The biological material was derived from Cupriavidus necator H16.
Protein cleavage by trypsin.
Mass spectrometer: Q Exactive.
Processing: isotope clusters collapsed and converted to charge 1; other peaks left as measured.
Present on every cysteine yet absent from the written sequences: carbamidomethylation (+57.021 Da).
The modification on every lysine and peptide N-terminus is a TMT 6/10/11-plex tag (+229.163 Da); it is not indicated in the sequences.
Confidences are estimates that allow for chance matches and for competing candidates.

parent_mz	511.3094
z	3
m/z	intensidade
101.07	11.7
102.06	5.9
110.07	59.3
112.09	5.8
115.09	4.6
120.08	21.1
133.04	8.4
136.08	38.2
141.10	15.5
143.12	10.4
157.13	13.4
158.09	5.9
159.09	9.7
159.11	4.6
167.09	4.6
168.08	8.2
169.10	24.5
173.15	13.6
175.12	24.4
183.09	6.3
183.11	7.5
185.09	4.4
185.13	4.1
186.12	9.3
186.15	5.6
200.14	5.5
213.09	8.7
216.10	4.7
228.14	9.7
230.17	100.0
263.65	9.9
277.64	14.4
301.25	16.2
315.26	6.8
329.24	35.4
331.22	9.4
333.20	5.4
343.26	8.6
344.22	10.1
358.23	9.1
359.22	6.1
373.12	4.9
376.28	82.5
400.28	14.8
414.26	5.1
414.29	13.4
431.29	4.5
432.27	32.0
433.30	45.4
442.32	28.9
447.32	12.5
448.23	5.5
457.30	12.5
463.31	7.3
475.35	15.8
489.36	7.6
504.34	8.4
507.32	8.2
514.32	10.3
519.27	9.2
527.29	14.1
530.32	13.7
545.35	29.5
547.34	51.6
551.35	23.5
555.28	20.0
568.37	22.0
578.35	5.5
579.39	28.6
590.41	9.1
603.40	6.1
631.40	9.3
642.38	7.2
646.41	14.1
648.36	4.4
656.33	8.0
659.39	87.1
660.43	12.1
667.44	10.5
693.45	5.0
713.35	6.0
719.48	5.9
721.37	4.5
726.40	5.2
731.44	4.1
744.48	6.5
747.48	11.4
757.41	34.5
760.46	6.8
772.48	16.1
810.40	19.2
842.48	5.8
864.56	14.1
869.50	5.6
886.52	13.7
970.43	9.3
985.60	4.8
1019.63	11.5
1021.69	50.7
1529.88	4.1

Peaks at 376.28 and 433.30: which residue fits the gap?
Observed 57.02, residue mass 57.02, matched to glycine (G).

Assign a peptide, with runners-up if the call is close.
TTLNINVNGK (almost certain)

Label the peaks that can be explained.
{"230.17": "cleaved tag", "659.39": "b4", "376.28": "y1", "547.34": "y3", "433.30": "y2", "432.27": "b2", "545.35": "b3", "772.48": "b5", "646.41": "y4", "886.52": "b6", "530.32": "y3-17", "331.22": "b1", "631.40": "a4", "760.46": "y5", "744.48": "a5", "869.50": "b6-17", "414.26": "b2-18", "985.60": "b7"}

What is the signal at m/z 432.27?
The ion b2 accounts for m/z 432.27: the first 2 residues (TT), charge 1+.

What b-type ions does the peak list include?
b1, b2, b3, b4, b5, b6 and b7.

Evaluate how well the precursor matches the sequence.
The calculated m/z is 511.3118, so the error is -4.7 ppm.

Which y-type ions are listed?
y1, y2, y3, y4 and y5.